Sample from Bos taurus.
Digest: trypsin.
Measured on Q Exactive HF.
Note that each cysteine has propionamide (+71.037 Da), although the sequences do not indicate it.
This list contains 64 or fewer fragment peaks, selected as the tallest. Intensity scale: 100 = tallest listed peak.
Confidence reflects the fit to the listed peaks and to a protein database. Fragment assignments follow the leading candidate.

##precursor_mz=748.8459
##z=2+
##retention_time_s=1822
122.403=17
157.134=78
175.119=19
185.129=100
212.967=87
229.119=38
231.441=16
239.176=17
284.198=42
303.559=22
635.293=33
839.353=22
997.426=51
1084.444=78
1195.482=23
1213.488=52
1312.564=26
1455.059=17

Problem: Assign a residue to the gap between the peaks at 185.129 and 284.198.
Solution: Measured gap 99.069 versus residue mass 99.068: a match to valine (V).

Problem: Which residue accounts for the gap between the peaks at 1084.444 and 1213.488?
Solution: Delta = 129.044; match: glutamate (E) (residue mass 129.043).

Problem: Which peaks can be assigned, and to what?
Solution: {"157.134": "a2", "175.119": "y1", "185.129": "b2", "229.119": "internal VE", "284.198": "b3", "839.353": "y6", "997.426": "y8", "1084.444": "y9", "1195.482": "y10-H2O", "1213.488": "y10", "1312.564": "y11"}

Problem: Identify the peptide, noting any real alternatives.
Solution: {"AIVESGTEEENYR": "99%"}

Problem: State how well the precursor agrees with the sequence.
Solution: The mass error is -1.2 ppm, as the calculated m/z is 748.8468.

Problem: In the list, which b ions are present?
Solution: b2 and b3.